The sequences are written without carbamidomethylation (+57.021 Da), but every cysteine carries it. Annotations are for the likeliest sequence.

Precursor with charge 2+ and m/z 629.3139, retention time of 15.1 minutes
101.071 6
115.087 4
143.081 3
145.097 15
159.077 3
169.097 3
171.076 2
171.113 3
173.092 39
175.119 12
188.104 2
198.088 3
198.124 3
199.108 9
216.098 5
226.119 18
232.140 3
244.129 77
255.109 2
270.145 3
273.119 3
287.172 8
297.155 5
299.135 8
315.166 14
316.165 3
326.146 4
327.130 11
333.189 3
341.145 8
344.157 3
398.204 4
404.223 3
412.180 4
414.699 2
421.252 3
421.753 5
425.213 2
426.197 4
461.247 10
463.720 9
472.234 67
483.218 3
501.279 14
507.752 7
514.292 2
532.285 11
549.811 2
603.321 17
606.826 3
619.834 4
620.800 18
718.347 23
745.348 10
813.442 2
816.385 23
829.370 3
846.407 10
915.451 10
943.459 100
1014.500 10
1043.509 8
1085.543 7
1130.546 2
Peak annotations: y1+ +R 175.119, y3+ +AS 333.189, y4+ +A 404.223, y5+ +G 461.247, y6+ +A 532.285, y7+ +A 603.321, y8+ +D 718.347, y9+ +Q 846.407, y10+ +P 943.459, y10++ 472.234, y11+ +A 1014.500, y11++ 507.752, y12+ +A 1085.543, b2+ +TA 173.092, b3+ +A 244.129, b4+ +A 315.166, y3-NH3+ 316.165, y9-H2O++ 414.699, y10-NH3++ 463.720, b3-H2O+ 226.119, b4-H2O+ 297.155, a2+ 145.097, a4+ 287.172, prec-NH3++ 620.800, internal AA-CO 115.087, internal AA 143.081, internal AS 159.077, internal AP 169.097, internal PQD 341.145, internal APQD 412.180, internal PQDAA 483.218, immonium Q 101.071
Rank 1: TAAAPQDAAGAASR (0.99)
Modified residues: none; Elemental formula: C50H84N18O20; Bonds covered: 11 of 13; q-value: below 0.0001; Protein: cholesterol 7-desaturase (FRAAL3502, Q0RK15); Location: 341-354; Species: Frankia alni

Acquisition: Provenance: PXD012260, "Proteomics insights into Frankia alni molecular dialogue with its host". The sample was obtained from Frankia alni ACN14a. Sample details: strain: ACN14a. Digestion protease: trypsin. Analysis was carried out on Q Exactive.